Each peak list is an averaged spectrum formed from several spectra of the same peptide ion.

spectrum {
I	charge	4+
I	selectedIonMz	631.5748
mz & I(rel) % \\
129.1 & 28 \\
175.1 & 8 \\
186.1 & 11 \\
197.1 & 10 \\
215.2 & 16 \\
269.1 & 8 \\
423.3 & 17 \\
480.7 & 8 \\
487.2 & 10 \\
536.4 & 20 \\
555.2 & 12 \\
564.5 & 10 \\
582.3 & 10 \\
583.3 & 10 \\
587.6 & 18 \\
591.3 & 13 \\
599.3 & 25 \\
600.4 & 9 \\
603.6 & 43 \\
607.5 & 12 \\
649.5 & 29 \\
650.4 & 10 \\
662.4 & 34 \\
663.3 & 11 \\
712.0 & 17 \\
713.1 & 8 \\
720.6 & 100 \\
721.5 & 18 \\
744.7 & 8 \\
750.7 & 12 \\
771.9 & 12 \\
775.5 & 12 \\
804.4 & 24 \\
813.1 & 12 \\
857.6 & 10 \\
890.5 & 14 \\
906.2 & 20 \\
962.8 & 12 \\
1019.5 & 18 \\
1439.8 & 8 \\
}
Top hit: LPGNAM[+15.9949]LGEGKPENQNHAIIFTR (prob. 0.99)
Mods: oxidation on M6
Chemical formula: C109H175N33O34S
Calculated monoisotopic mass: 2522.2700 Da
Explained intensity: 46%
Backbone bonds with an ion: 12 of 22
Residues whose order the peaks leave open: L1-P2, G3-M6, G8-E9, G10-K11, N14-N16, H17-A18, F21-T22
Peak assignments:
ion	m/z
y1	175.1
y3	423.3
y4	536.4
y5	649.5
y7	857.6
y10^2	607.5
y12	1439.8
y12^3	480.7
y14^2	813.1
y16^2	906.2
y17^2	962.8
y21^3	771.9
b12^2	591.3
y13-H2O^2	775.5
b6-H2O or b12-H2O^2	582.3
y6 or y12^2	720.6
y5+i	650.4

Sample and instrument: Taxon: Zea mays. Fragmentation by HCD. Expect fragment mass errors of up to 0.5 m/z.